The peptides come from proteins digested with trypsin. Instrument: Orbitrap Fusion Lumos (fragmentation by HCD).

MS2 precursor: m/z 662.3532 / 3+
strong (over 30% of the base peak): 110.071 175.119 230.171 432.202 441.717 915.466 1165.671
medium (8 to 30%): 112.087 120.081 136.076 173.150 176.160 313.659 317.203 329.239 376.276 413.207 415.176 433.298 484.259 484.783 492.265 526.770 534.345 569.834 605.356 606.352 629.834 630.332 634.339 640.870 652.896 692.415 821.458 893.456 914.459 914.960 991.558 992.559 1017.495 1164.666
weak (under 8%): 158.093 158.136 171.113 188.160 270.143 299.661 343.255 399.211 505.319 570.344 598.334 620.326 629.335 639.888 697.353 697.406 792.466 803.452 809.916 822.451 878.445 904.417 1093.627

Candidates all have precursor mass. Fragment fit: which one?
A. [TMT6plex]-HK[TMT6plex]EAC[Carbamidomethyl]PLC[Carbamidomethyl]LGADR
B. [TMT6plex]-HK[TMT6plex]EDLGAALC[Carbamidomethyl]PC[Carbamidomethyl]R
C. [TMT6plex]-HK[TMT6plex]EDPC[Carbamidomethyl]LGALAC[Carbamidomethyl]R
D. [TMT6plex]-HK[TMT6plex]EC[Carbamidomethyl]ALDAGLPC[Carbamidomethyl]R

B
Ion matches (b and y): 2 for A, 10 for B, 4 for C and 3 for D.

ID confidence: 0.99
What each peak is: 175.12: y1, 432.20: y3, 904.42: y8, 1017.50: y9, 809.92: y12++, 484.78: b4++, 569.83: b6++, 605.36: b7++, 640.87: b8++, 697.41: b9++, 158.09: y1-NH3, 415.18: y3-NH3, 110.07: imm(H), 112.09: imm(R-NH3), 230.17: cleaved tag, 570.34: b6++ M+1
Apparently also in the isolation window: [TMT6plex]-GDHSAQGLGLEGTTGK[TMT6plex] (3+), giving 376.28: y1, 433.30: y2, 534.35: y3, 692.42: y5, 697.35: b5, 821.46: y6, 991.56: y8